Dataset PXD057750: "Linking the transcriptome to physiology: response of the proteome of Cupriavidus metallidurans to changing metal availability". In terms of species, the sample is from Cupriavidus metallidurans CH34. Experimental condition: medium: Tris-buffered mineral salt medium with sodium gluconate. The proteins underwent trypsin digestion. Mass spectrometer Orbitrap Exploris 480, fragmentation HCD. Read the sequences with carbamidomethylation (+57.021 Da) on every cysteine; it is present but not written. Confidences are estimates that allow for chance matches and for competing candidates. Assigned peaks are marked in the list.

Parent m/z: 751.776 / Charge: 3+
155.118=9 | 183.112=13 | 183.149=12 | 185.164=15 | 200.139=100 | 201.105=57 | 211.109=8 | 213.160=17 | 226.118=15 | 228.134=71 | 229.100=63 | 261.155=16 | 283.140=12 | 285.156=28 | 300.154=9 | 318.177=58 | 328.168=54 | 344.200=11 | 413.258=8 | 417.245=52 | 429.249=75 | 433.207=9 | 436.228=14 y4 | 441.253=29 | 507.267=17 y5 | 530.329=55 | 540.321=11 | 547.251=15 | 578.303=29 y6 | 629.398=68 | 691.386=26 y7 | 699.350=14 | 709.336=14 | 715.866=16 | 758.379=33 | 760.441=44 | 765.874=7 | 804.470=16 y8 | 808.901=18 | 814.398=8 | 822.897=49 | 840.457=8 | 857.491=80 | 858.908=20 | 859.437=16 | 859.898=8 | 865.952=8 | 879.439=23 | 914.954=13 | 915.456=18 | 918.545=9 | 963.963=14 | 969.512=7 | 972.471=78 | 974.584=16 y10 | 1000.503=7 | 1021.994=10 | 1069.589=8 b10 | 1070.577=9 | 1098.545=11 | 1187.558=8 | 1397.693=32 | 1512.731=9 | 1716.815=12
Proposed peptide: TKPVLSQSDLPIGILLAAGFGR (prob. 0.90)
Theoretical neutral mass: 2252.2893 Da | Protein: MobA-like NTP transferase domain-containing protein (Rmet_0358, Q1LRI2) | Residues: 2-23 | Order taken from the database: T1-L10, P11-I12, G13-I14, G19-R22